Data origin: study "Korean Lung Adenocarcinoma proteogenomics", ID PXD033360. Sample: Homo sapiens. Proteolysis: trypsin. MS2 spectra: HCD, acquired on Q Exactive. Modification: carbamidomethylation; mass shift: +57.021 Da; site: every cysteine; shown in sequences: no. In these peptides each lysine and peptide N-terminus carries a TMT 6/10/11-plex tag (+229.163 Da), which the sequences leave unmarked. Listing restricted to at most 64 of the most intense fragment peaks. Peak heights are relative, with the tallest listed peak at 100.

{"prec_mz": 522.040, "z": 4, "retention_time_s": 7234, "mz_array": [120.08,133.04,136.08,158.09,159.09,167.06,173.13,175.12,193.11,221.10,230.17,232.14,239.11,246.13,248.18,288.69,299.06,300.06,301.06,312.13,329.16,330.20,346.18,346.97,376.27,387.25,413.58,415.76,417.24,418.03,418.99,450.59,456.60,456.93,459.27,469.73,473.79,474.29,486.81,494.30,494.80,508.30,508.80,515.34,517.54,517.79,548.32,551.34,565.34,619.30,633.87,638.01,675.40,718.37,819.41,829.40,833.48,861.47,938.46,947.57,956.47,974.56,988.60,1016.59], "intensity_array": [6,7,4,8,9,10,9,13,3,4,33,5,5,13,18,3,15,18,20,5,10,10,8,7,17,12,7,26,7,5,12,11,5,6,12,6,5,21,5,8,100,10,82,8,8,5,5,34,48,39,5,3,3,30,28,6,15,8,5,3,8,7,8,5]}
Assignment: GKEGWIHTVCINGR
Estimated confidence: secure, 99%
Not ruled out: nothing close
Explained intensity: 51%
Bond coverage: 11 of 13
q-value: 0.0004
Protein: Complement factor H (CFH, P08603)
Position in protein: 783-796
Taxon: Homo sapiens
Measured neutral mass: 2084.131 Da
Fragment assignments: 133.04 imm(C(cam)), 158.09 y_1-NH3, 159.09 imm(W), 175.12 y_1, 221.10 int. HT-H2O, 230.17 tag ion, 232.14 y_2, 239.11 int. HT, 329.16 y_3-NH3, 346.18 y_3, 387.25 b_3++, 415.76 b_4++, 456.60 b_8+++, 456.93 b_8+++ 13C, 459.27 y_4, 469.73 y_8-H2O++, 508.80 b_5++, 517.54 prec-H2O++++, 517.79 prec-NH3++++, 565.34 b_6++, 619.30 y_5, 633.87 b_7++, 675.40 b_8-H2O++, 718.37 y_6, 819.41 y_7, 861.47 b_11-H2O++, 938.46 y_8-H2O, 956.47 y_8, 988.60 a_5, 1016.59 b_5